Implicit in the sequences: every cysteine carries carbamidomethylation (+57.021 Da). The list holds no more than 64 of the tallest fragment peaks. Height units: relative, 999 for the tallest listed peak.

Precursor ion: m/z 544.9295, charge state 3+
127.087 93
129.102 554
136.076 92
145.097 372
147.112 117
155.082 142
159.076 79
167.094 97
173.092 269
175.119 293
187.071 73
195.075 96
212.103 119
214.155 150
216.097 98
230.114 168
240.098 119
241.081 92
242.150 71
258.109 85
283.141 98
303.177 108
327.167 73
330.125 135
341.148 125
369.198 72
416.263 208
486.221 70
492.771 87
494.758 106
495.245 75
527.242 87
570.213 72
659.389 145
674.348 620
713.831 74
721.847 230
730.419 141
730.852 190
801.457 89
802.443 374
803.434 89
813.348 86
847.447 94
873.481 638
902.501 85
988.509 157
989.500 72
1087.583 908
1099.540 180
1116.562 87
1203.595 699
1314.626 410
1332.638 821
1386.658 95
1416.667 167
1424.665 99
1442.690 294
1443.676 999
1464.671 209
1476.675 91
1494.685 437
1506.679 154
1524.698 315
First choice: ATQESQDAKEELQR (0.90)
PTMs: none; Formula: C65H109N21O28; Precursor error: -5.2 ppm; Backbone bonds with an ion: 11 of 13
Peak assignments:
m/z 145.097: a2
m/z 155.082: b2-H2O
m/z 159.076: internal DA-CO
m/z 173.092: b2
m/z 175.119: y1
m/z 187.071: internal DA
m/z 212.103: internal TQ-H2O
m/z 214.155: internal LQ-CO
m/z 216.097: internal SQ
m/z 230.114: internal TQ
m/z 240.098: internal QE-H2O
m/z 242.150: internal LQ
m/z 258.109: internal QE
m/z 283.141: b3-H2O
m/z 303.177: y2
m/z 416.263: y3
m/z 494.758: y8^2
m/z 674.348: y5
m/z 721.847: y12-H2O^2
m/z 730.852: y12^2
m/z 802.443: y6
m/z 873.481: y7
m/z 988.509: y8
m/z 1099.540: y9-NH3
m/z 1116.562: y9
m/z 1203.595: y10
m/z 1314.626: y11-H2O
m/z 1332.638: y11
m/z 1442.690: y12-H2O
m/z 1443.676: y12-NH3

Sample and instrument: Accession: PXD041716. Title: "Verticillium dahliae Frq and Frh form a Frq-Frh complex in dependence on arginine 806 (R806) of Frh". The biological material was derived from Verticillium dahliae JR2. Digestion enzyme: trypsin. Source instrument: Q Exactive HF. Fragments with a clear isotope pattern were recalculated as singly charged ions.